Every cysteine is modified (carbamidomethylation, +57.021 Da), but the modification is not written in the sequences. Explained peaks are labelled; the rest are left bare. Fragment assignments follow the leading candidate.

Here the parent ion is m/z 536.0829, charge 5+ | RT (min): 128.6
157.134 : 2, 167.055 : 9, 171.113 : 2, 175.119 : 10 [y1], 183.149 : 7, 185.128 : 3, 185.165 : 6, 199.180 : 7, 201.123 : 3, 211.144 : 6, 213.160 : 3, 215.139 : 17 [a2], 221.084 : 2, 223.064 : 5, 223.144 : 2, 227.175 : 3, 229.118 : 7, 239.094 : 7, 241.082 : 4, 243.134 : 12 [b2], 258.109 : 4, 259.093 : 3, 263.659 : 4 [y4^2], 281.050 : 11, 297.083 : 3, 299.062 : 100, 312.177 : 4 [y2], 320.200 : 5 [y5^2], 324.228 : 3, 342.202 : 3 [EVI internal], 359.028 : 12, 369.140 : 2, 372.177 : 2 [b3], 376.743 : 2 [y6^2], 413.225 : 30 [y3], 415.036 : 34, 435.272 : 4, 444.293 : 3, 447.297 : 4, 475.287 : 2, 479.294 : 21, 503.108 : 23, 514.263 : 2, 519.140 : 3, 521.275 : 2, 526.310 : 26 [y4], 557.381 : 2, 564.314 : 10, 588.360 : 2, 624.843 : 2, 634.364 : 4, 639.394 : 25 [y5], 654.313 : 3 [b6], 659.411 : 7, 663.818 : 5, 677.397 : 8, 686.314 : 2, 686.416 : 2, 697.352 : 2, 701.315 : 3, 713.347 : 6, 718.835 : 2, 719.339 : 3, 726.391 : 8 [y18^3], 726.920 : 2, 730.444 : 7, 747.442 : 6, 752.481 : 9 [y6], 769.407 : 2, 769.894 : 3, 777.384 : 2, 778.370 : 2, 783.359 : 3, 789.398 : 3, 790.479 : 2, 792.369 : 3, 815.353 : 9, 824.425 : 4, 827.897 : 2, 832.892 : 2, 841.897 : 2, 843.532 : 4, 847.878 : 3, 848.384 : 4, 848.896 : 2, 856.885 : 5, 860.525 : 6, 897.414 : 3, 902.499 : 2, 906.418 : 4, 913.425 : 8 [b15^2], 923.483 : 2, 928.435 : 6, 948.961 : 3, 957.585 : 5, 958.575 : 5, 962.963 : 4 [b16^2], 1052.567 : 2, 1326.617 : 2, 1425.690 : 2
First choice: IEEQPGREEKELEEEVILITHR (confidence 0.99)
Modifications: none
Molecular formula: C115H190N32O41
Calculated mass: 2675.3766 Da
Mass error: +0.6 ppm
Matched intensity: 26%
Protein match: PhoH-like protein (phoH, O67366)
Residues: 97-118
Species: Aquifex aeolicus
Stretches of unproven order: I1-E2, P5-G6, R7-E15

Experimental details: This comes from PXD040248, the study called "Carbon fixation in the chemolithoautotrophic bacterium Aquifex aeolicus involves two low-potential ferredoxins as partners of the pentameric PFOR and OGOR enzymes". Taxonomy: Aquifex aeolicus. Experimental condition: strain: VF5; material: cells; medium: SME mineral medium with thiosulfate under H2/CO2; time: late exponential phase; extract: total protein extract (5% SDS), S-Trap digestion. Peptides were generated by digestion with trypsin. Recorded with HCD fragmentation (instrument: Q Exactive).